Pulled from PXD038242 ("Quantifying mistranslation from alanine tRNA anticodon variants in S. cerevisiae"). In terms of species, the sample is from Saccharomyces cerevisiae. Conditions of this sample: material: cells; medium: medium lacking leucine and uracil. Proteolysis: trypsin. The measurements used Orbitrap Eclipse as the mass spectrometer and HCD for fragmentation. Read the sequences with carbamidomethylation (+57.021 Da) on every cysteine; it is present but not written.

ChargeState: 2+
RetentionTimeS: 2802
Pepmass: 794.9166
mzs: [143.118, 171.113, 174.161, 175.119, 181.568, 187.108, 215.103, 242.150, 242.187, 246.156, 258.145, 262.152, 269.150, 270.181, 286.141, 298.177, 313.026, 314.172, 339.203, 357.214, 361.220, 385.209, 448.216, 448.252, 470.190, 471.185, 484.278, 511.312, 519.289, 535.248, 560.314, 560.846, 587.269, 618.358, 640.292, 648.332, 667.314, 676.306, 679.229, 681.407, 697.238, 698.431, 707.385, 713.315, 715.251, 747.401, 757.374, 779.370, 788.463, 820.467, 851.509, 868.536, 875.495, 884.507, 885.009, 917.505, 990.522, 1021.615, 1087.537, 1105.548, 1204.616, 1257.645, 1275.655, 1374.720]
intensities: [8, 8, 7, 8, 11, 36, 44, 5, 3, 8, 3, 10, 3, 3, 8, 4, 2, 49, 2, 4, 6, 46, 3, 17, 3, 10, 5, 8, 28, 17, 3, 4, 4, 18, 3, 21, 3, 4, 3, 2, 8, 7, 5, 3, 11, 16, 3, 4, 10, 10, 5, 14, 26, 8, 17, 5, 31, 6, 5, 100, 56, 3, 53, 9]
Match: DVVAVDDSK[Acetyl]VASVSR - 0.99
PTMs: acetylation on K9
Molecular formula: C66H113N19O26
Error: +5.2 ppm
Backbone bonds with an ion: 13 of 14
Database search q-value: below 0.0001
From protein: Protein DOA1 (DOA1, P36037)
Protein's organism: Saccharomyces cerevisiae
Residues whose order the peaks leave open: D1-V2
Fragment annotation: 1105.548 = y10, 1204.616 = y11, 1275.655 = y12, 314.172 = b3, 385.209 = b4, 215.103 = b2, 187.108 = a2, 990.522 = y9, 519.289 = y5, 875.495 = y8, 618.358 = y6, 448.252 = y4, 262.152 = y2, 788.463 = y7, 1374.720 = y13, 175.119 = y1, 286.141 = internal-AVD, 171.113 = internal-VA, 143.118 = immonium K(ac), 361.220 = y3, 1087.537 = y10-H2O, 484.278 = b5, 357.214 = a4, 242.187 = internal-K[Acetyl]V-CO, 270.181 = internal-K[Acetyl]V, 1257.645 = y12-H2O, 258.145 = internal-SK[Acetyl]